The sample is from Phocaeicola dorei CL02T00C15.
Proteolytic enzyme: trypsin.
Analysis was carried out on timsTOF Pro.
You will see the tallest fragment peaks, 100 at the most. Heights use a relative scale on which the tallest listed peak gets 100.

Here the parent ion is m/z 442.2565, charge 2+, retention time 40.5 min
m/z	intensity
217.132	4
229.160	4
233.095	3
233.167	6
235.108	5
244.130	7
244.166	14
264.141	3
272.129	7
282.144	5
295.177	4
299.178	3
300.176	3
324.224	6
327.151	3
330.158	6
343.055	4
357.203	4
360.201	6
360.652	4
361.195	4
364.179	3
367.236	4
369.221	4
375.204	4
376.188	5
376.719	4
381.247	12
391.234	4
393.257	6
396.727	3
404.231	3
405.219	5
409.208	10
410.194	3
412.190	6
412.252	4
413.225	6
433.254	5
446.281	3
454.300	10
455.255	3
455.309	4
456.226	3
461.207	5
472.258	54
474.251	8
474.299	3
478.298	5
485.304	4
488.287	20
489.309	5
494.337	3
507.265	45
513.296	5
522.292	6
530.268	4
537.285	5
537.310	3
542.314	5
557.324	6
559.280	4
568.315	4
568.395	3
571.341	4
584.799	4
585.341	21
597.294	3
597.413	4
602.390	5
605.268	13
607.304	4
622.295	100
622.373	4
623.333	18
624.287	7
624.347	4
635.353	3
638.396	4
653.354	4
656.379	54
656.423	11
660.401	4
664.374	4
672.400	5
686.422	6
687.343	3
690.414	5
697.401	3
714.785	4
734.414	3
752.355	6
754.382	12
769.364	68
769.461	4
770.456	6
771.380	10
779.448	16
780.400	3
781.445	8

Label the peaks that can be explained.
mz,ion
244.166,y2
282.144,b3-NH3
375.204,y3
376.719,y7-NH3²⁺
412.252,b4
433.254,p-H2O²⁺
472.258,y4
568.315,y5-NH3
585.341,y5
656.379,y6
769.461,y7

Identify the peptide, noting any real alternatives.
NLALPMPK, probability 0.99